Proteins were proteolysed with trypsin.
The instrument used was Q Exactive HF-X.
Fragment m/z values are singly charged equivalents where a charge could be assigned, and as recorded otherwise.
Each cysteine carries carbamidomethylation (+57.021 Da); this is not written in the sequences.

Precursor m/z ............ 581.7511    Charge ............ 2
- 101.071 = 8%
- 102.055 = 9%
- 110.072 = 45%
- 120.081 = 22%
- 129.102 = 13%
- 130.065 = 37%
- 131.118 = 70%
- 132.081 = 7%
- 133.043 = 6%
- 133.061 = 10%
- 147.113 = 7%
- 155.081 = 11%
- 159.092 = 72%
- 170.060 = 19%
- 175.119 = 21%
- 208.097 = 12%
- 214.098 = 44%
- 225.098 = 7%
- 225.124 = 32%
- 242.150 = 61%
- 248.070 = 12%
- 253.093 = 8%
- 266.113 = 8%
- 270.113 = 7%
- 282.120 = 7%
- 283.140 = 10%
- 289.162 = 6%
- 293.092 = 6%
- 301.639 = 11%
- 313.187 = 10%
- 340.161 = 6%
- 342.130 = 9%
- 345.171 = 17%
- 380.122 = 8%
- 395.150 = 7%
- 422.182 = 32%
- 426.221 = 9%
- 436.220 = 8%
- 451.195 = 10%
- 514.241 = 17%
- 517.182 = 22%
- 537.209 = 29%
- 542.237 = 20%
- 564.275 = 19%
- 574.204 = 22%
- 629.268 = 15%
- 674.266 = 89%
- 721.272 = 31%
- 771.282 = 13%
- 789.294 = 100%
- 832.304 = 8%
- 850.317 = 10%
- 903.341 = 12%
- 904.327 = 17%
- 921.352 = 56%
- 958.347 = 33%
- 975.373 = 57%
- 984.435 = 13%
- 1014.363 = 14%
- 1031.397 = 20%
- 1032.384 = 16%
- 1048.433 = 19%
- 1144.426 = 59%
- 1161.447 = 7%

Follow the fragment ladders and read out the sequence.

Since the precursor at m/z 581.7511 has charge 2+, its neutral mass is 1161.488 Da.

y ions: C-terminus first, starting mass water plus a proton (19.018):
y1 133.061: +114.043 = N
y2 293.092: +160.031 = C(+57.02)
y3 380.122: +87.030 = S
y4 517.182: +137.060 = H
y5 574.204: +57.022 = G
y6 721.272: +147.068 = F
y7 850.317: +129.045 = E
y8 921.352: +71.035 = A
Step from the final y ion to the whole peptide (MH+): 241.14 = possibly L/I + Q

The b ladder begins at 1.007 (a proton) and is read from the N-terminus:
b2 242.150: +241.143 = possibly L/I + Q
b3 313.187: +71.037 = A

What the steps support is [gap 241.143]AEFGHSCN; they leave the rest open.

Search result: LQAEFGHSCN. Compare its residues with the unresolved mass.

LQ accounts for the 241.143 gap (calc. 241.143).
Total: 1161.487 Da calculated, 1161.488 Da from the precursor.

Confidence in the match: 99%
Annotated peaks: 101.071 immonium Q | 102.055 immonium E | 110.072 immonium H | 120.081 immonium F | 133.043 immonium C(cam) | 133.061 y1 | 225.124 b2-NH3 | 242.150 b2 | 282.120 int. GHS | 293.092 y2 | 313.187 b3 | 380.122 y3 | 517.182 y4 | 574.204 y5 | 721.272 y6 | 832.304 y7-H2O | 850.317 y7 | 903.341 y8-H2O | 904.327 y8-NH3 | 921.352 y8 | 1031.397 y9-H2O | 1032.384 y9-NH3